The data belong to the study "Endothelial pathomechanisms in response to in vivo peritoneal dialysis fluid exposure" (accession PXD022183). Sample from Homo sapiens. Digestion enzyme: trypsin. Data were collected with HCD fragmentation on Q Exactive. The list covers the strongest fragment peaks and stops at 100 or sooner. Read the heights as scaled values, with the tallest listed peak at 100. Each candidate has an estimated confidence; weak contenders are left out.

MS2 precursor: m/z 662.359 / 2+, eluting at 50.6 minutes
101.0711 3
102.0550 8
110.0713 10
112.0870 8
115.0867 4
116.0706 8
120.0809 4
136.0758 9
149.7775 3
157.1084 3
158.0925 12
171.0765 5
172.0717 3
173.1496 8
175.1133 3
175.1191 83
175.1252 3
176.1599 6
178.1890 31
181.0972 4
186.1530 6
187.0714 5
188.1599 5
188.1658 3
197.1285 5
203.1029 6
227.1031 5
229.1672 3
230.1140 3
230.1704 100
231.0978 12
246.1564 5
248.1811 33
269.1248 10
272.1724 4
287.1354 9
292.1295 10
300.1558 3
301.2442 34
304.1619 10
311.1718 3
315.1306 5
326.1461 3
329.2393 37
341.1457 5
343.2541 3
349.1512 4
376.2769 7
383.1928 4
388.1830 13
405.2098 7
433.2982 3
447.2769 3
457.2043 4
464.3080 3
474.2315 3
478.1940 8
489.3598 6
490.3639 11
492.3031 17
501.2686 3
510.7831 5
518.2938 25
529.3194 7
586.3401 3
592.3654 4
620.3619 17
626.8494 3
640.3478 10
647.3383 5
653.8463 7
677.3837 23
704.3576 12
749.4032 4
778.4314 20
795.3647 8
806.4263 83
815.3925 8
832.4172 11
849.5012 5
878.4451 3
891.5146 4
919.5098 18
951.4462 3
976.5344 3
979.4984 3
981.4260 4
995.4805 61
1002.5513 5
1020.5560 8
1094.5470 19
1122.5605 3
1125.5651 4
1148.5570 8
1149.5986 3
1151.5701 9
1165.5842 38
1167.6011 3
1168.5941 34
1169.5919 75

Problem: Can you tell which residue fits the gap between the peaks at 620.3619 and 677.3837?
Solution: Measured gap 57.0218 versus residue mass 57.0215: a match to glycine (G).

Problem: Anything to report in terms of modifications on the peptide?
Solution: Yes. Modification(s): a TMT 6/10/11-plex tag on the N-terminus.

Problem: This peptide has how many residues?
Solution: 9 residues long.

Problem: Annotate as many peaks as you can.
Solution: [(230.1704, "cleaved tag"), (175.1191, "y1"), (806.4263, "b5"), (995.4805, "y8"), (329.2393, "b1"), (301.2442, "a1"), (518.2938, "y4"), (677.3837, "b4"), (778.4314, "a5"), (919.5098, "b6"), (620.3619, "b3"), (492.3031, "b2"), (388.1830, "y3-NH3"), (704.3576, "y6"), (231.0978, "internal TE"), (158.0925, "y1-NH3"), (832.4172, "y7"), (304.1619, "y2"), (292.1295, "internal YQ"), (136.0758, "imm. Y"), (287.1354, "y2-NH3"), (478.1940, "internal YQGE"), (102.0550, "imm. E"), (815.3925, "y7-NH3"), (112.0870, "imm. R-NH3"), (1020.5560, "b7"), (653.8463, "precursor-NH3^2"), (405.2098, "y3"), (203.1029, "internal TE-CO"), (647.3383, "y5"), (315.1306, "internal QGE"), (1002.5513, "b7-H2O"), (187.0714, "internal GE"), (349.1512, "internal YQG"), (891.5146, "a6"), (592.3654, "a3"), (501.2686, "y4-NH3"), (300.1558, "internal GEI"), (1149.5986, "b8"), (101.0711, "imm. Q"), (157.1084, "y1-H2O"), (464.3080, "a2")]

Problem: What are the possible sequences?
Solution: [+229.1629]-VYQGEITER (99%)

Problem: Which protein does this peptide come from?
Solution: Inter-alpha-trypsin inhibitor heavy chain H5 (ITIH5, Q86UX2), residues 106 to 114.

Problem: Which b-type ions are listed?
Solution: b1, b2, b3, b4, b5, b6, b7 and b8.